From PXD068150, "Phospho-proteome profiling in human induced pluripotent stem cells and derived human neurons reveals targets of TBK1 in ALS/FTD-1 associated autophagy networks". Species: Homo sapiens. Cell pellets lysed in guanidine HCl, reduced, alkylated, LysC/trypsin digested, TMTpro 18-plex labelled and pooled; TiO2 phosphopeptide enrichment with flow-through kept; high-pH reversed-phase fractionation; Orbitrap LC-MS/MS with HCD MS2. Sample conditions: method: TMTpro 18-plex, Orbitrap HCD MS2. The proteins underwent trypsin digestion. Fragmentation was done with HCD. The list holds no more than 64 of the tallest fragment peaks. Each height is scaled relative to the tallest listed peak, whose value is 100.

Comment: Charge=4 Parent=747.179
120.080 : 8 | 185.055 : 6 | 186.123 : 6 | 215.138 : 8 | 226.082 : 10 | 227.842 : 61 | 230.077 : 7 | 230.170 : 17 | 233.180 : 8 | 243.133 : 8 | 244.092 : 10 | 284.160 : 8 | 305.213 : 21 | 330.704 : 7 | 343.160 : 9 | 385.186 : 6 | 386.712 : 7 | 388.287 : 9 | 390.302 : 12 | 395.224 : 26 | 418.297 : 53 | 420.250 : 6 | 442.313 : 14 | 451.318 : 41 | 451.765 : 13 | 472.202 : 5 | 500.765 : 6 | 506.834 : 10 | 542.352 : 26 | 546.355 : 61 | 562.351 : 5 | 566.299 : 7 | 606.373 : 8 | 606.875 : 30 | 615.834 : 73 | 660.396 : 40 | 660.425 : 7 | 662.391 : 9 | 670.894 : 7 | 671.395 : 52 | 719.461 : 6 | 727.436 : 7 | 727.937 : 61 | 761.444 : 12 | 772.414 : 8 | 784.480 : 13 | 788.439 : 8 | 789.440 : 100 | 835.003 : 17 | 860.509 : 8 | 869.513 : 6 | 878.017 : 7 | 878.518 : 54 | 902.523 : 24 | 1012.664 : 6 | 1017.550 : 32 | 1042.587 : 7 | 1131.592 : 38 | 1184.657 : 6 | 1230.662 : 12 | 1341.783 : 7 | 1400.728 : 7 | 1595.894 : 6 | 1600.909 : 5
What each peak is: 215.138 internal-TL; 226.082 internal-NE-H2O; 230.077 internal-DN; 243.133 internal-EL; 244.092 internal-NE; 305.213 tag ion; 343.160 internal-LDN; 390.302 a1; 418.297 b1; 442.313 y2^2; 451.318 y1; 472.202 internal-NELD; 506.834 y3^2; 542.352 y4^2; 546.355 b2; 562.351 internal-EK[+304.2071]; 606.875 y5^2; 660.396 b3; 662.391 y6-H2O^2; 671.395 y6^2; 727.937 y7^2; 761.444 a4; 772.414 b4-NH3; 784.480 y8^2; 789.440 b4; 835.003 y9^2; 869.513 y10-H2O^2; 878.518 y10^2; 902.523 b5; 1012.664 y3; 1017.550 b6; 1042.587 y13^2; 1131.592 b7; 1230.662 b8; 1341.783 y6; 1400.728 b10-H2O
Suggested sequence: [+304.2071]-LQNELDNVSTLLEEAEK[+304.2071]K[+304.2071]
Reliability: 0.99
Modified residues: a TMTpro tag on the N-terminus, a TMTpro tag on K17 and a TMTpro tag on K18 | Elemental formula: C112[13C]21H224N26[15N]6O43 | Theoretical neutral mass: 2984.6852 Da | Matched intensity: 71% | Bond coverage: 17 of 17 | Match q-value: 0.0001 | Taxon: Homo sapiens | Observed mass: 2984.687 Da